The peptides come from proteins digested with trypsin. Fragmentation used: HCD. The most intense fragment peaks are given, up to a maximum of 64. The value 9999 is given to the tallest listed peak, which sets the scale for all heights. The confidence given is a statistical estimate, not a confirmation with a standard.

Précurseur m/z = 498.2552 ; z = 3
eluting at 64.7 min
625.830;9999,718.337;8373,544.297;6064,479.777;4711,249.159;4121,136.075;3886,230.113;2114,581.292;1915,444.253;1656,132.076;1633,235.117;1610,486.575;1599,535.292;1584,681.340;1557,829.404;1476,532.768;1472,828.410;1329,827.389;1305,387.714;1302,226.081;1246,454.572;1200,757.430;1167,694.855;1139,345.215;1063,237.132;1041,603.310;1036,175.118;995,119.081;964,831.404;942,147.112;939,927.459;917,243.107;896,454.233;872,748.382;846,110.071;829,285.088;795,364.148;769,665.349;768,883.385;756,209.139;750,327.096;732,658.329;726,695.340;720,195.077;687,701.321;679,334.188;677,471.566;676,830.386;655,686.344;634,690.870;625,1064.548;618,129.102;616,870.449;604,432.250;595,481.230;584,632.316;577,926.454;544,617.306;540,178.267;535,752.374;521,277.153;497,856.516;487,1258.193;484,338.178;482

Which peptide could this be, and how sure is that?
NQYEALVETNRR [99%]

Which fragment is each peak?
{"imm(Y)": 136.08, "y1": 175.12, "b2-NH3": 226.08, "b2": 243.11, "y5 2+": 338.18, "internal-YEA": 364.15, "y6 2+": 387.71, "y7 2+": 444.25, "y8 2+": 479.78, "y9-H2O 2+": 535.29, "y9 2+": 544.30, "y10-NH3 2+": 617.31, "y10 2+": 625.83, "y5-NH3": 658.33, "y11-NH3 2+": 681.34, "b6-H2O": 701.32}

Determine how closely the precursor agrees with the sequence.
The m/z calculates to 498.2549, so the error is +0.5 ppm.

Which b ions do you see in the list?
b2.

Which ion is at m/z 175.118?
m/z 175.118 = y1; the last residue (R), charge 1+.

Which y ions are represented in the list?
y1, y5, y6, y7, y8, y9 and y10.